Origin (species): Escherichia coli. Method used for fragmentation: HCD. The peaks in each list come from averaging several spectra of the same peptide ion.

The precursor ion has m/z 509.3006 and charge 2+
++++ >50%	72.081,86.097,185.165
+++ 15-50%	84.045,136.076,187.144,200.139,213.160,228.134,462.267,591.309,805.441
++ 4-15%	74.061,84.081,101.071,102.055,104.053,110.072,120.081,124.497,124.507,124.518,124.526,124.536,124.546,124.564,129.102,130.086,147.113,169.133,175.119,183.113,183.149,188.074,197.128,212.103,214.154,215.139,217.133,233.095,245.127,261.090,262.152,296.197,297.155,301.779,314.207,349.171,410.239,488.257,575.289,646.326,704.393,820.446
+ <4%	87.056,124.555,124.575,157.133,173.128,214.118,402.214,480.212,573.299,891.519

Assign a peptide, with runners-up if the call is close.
{"LVTLETVSR": 0.99}

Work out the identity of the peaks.
175.119 is y1; 262.152 is y2; 462.267 is y4; 591.309 is y5; 704.393 is y6; 805.441 is y7; 213.160 is b2; 314.207 is b3; 245.127 is y2-NH3; 573.299 is y5-H2O; 296.197 is b3-H2O; 185.165 is a2; 187.144 is int TL-CO; 197.128 is int TL-H2O; 215.139 is int TL; 72.081 is immonium V; 74.061 is immonium T; 84.045 is immonium E-H2O; 86.097 is immonium L/I; 102.055 is immonium E

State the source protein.
Lysophospholipid transporter LplT (lplT, P39196), residues 276 to 284.

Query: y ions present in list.
y1, y2, y4, y5, y6 and y7.

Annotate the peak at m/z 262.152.
The ion y2 gives the peak at m/z 262.152; it corresponds to the last 2 residues (SR), charge 1+.

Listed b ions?
b2 and b3.